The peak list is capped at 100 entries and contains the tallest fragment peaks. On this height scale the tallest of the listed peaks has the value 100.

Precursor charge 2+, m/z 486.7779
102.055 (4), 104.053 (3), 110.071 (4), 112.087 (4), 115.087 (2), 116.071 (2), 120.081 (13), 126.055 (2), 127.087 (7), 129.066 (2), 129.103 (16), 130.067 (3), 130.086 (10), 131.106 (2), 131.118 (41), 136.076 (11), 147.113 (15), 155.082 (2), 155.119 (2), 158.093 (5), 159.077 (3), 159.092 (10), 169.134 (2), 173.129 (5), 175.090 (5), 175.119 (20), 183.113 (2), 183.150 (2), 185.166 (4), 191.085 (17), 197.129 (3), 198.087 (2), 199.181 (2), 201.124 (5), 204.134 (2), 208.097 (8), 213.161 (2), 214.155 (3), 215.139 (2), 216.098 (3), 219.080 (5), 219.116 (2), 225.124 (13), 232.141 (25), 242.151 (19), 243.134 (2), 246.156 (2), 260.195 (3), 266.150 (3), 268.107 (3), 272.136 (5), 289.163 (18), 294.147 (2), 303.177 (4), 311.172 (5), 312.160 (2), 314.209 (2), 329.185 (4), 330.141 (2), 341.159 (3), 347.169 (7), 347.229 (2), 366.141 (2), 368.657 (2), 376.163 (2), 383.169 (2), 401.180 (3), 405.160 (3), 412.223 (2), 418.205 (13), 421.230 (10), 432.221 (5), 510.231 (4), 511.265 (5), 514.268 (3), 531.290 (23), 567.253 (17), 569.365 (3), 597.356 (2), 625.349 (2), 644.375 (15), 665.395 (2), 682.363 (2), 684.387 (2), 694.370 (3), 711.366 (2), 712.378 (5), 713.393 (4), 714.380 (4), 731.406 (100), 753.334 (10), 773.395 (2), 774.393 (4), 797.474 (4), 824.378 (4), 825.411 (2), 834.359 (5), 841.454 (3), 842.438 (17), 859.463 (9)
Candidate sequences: {"LQSLLENR": "confident, 99%"}
Formula: C41H73N13O14 | Calculated monoisotopic mass: 971.5400 Da | Precursor error: +1.3 ppm | Cleavages seen: 7 of 7 | Order not shown by the fragments: none
Fragment assignments: 175.119 is y(1), 289.163 is y(2), 418.205 is y(3), 531.290 is y(4), 266.150 is y(4)^2, 644.375 is y(5), 731.406 is y(6), 859.463 is y(7), 242.151 is b(2), 329.185 is b(3), 158.093 is y(1)-NH3, 272.136 is y(2)-NH3, 401.180 is y(3)-NH3, 514.268 is y(4)-NH3, 713.393 is y(6)-H2O, 714.380 is y(6)-NH3, 841.454 is y(7)-H2O, 842.438 is y(7)-NH3, 421.230 is y(7)-H2O^2, 225.124 is b(2)-NH3, 311.172 is b(3)-H2O, 214.155 is a(2), 173.129 is SL-CO internal, 183.113 is SL-H2O internal, 198.087 is QS-H2O internal, 201.124 is SL internal, 215.139 is LE-CO internal, 216.098 is QS internal, 243.134 is LE internal, 314.209 is SLL internal, 102.055 is E immonium, 112.087 is R-NH3 immonium

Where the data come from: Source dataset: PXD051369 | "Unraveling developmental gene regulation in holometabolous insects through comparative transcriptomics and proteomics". Species sampled: Bombyx mori. Conditions of this sample: material: whole animal; time: pupa, day 3 post-pupation; stage: pupa. Cleavage enzyme: trypsin. The fragmentation method was HCD, and the measurements were made on Orbitrap Exploris 480.